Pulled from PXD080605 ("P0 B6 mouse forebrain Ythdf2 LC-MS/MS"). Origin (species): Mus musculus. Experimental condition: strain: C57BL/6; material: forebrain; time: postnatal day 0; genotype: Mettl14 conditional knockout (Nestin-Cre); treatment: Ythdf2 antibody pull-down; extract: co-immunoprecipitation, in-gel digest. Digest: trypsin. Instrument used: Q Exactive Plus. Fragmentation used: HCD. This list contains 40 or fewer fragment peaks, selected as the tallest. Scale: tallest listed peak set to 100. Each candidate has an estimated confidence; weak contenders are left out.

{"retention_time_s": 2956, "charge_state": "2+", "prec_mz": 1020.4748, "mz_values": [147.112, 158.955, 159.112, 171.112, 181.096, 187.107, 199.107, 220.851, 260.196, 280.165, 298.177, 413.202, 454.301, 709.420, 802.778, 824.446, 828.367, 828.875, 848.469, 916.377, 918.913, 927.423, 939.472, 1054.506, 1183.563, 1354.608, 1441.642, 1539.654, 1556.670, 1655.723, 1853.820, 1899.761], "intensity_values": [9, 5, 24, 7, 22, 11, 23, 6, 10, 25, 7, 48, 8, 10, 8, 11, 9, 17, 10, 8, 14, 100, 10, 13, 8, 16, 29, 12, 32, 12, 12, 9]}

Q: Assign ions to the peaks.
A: 147.11 is y1 +K, 260.20 is y2 +I, 709.42 is y6, 824.45 is y7 +D, 939.47 is y8 +D, 1054.51 is y9 +D, 1183.56 is y10 +E, 1354.61 is y12 +GN, 1441.64 is y13 +S, 1556.67 is y14 +D, 1655.72 is y15 +V, 828.37 is y15^2, 1853.82 is y17 +PT, 927.42 is y17^2, 187.11 is b2 +SV, 1539.65 is y14-NH3, 918.91 is y17-NH3^2, 159.11 is a2, 171.11 is int. PT-CO, 181.10 is int. PT-H2O, 199.11 is int. PT, 280.17 is int. VPT-H2O, 298.18 is int. VPT, 413.20 is int. PTVD, 828.88 is y15^2+i

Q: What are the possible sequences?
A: SVPTVDSGNEDDDSSFKIK
Est. probability: 0.99

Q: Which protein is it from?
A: Eukaryotic translation initiation factor 5B (Eif5b, Q05D44), residues 209 to 227.

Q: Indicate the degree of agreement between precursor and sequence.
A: The calculated m/z equals 1020.4738; accordingly, the error equals +0.9 ppm.

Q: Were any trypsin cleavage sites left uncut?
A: 1, on the C-terminal side of K17.

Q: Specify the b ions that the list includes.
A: b2.